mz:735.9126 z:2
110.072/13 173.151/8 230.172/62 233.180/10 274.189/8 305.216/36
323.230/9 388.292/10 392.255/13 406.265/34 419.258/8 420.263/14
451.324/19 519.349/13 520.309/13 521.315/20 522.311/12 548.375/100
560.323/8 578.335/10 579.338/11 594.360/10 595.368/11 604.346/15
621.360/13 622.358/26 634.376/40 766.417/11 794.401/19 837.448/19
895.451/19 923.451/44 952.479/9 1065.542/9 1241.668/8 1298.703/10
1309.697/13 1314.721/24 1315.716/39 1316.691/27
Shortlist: {"[TMTpro]-TLDC[Carbamidomethyl]EPK[TMTpro]": 0.99}
Elemental formula: C51[13C]14H109N11[15N]4O20S
Monoisotopic mass: 1469.8045 Da
Mass error: +4.2 ppm
Bond coverage: 6 of 6
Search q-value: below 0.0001
Precursor neutral mass: 1469.811 Da
Order taken from the database: none
Fragment ions: 305.22 is intact tag, 406.27 is b1, 451.32 is y1, 519.35 is b2, 548.38 is y2, 634.38 is b3, 766.42 is a4, 794.40 is b4, 837.45 is y4, 895.45 is a5, 923.45 is b5, 952.48 is y5

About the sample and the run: This sample is of Mus musculus origin. The sample: material: medial prefrontal cortex. Digested with trypsin. Source instrument: Orbitrap Fusion Lumos.